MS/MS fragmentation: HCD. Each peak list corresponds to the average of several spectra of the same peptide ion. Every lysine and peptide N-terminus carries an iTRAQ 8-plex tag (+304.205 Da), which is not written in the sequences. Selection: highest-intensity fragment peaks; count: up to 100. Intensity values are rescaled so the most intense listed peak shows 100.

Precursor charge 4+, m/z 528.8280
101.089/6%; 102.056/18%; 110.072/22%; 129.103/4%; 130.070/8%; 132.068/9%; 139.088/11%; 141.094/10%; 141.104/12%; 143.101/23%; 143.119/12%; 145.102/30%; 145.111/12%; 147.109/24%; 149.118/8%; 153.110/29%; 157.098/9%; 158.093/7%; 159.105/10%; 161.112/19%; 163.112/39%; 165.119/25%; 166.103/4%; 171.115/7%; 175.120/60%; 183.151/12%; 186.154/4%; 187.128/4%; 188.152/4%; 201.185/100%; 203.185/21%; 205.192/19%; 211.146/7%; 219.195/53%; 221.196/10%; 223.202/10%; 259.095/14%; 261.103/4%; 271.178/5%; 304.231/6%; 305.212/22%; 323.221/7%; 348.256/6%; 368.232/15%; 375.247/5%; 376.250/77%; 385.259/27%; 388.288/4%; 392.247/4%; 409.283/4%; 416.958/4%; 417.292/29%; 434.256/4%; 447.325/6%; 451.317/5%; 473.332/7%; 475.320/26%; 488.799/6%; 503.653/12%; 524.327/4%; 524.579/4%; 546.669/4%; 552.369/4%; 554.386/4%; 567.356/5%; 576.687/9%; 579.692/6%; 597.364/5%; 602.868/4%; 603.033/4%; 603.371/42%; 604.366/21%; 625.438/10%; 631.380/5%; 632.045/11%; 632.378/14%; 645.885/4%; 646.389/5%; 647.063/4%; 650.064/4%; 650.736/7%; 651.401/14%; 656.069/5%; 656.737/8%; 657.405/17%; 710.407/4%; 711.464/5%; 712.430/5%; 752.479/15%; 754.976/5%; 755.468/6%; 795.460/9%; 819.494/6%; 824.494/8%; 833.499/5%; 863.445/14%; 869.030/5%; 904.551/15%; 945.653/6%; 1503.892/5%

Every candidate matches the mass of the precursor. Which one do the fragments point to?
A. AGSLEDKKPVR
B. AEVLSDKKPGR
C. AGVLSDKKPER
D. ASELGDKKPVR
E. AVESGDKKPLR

E (AVESGDKKPLR).

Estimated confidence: 99%
Annotated peaks: immonium E 102.056 | y1-NH3 158.093 | y1 175.120 | y2-NH3 271.178 | whole tag 305.212 | a1 348.256 | y3-NH3 368.232 | b1 376.250 | y3 385.259 | y4 2+ 409.283 | y5 3+ 417.292 | a2 447.325 | b2 475.320 | y8 3+ 503.653 | precursor-H2O 4+ 524.327 | precursor-NH3 4+ 524.579 | y9 3+ 546.669 | b8 3+ 576.687 | y10 3+ 579.692 | b3 604.366 | y5 2+ 625.438 | y7 2+ 711.464 | y8 2+ 754.976 | y8 2+ 13C 755.468 | y9 2+ 819.494 | b6 863.445 | y10 2+ 869.030 | b9-NH3 2+ 904.551